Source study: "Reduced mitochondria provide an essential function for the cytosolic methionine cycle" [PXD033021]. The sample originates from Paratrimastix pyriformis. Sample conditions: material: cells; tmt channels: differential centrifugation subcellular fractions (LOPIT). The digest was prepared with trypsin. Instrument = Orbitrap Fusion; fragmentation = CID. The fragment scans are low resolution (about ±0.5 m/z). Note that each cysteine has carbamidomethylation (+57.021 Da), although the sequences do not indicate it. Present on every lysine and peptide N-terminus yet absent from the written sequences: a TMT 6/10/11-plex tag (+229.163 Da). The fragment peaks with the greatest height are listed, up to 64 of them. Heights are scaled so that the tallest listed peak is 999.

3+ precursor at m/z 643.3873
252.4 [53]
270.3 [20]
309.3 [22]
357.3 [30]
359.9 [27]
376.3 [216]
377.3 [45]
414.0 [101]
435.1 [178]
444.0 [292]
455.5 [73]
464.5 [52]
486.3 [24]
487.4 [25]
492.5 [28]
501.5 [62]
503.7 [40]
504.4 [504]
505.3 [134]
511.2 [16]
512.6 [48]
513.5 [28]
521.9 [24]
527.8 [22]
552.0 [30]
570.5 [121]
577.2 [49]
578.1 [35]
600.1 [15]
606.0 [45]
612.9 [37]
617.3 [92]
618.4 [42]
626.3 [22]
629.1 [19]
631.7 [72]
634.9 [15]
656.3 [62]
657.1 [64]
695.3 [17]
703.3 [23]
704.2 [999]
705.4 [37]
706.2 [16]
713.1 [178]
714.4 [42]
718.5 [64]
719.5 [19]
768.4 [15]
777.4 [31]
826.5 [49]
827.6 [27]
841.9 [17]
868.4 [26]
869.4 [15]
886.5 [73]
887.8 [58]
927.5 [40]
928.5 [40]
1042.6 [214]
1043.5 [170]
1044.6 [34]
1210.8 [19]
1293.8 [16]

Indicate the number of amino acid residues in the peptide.
Number of residues: 14.

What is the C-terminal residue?
Lysine (K).

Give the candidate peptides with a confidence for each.
1) GILEALTDPATLQK, 99%

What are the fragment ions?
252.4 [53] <unassigned>
270.3 [20] <unassigned>
309.3 [22] <y(3)++>
357.3 [30] <unassigned>
359.9 [27] <unassigned>
376.3 [216] <y(1)>
377.3 [45] <y(1) isotope>
414.0 [101] <b(6)++>
435.1 [178] <unassigned>
444.0 [292] <y(6)++>
455.5 [73] <unassigned>
464.5 [52] <b(7)++>
486.3 [24] <y(2)-H2O>
487.4 [25] <y(2)-NH3>
492.5 [28] <unassigned>
501.5 [62] <y(7)++>
503.7 [40] <unassigned>
504.4 [504] <y(2)>
505.3 [134] <y(2) isotope>
511.2 [16] <unassigned>
512.6 [48] <unassigned>
513.5 [28] <unassigned>
521.9 [24] <b(8)++>
527.8 [22] <unassigned>
552.0 [30] <y(8)++>
570.5 [121] <b(9)++>
577.2 [49] <unassigned>
578.1 [35] <unassigned>
600.1 [15] <unassigned>
606.0 [45] <b(10)++>
612.9 [37] <unassigned>
617.3 [92] <y(3)>
618.4 [42] <y(3) isotope>
626.3 [22] <unassigned>
629.1 [19] <unassigned>
631.7 [72] <unassigned>
634.9 [15] <unassigned>
656.3 [62] <b(11)++>
657.1 [64] <unassigned>
695.3 [17] <unassigned>
703.3 [23] <unassigned>
704.2 [999] <b(12)-H2O++>
705.4 [37] <unassigned>
706.2 [16] <unassigned>
713.1 [178] <b(12)++>
714.4 [42] <unassigned>
718.5 [64] <y(4)>
719.5 [19] <y(4) isotope>
768.4 [15] <unassigned>
777.4 [31] <unassigned>
826.5 [49] <b(6)>
827.6 [27] <b(6) isotope>
841.9 [17] <unassigned>
868.4 [26] <y(6)-H2O>
869.4 [15] <y(6)-H2O isotope>
886.5 [73] <y(6)>
887.8 [58] <unassigned>
927.5 [40] <b(7)>
928.5 [40] <unassigned>
1042.6 [214] <b(8)>
1043.5 [170] <b(8) isotope>
1044.6 [34] <unassigned>
1210.8 [19] <b(10)>
1293.8 [16] <unassigned>

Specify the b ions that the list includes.
b6, b7, b8, b9, b10, b11 and b12.

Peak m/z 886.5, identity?
The peak at m/z 886.5 belongs to y(6), i.e. the last 6 residues (PATLQK), charge 1+.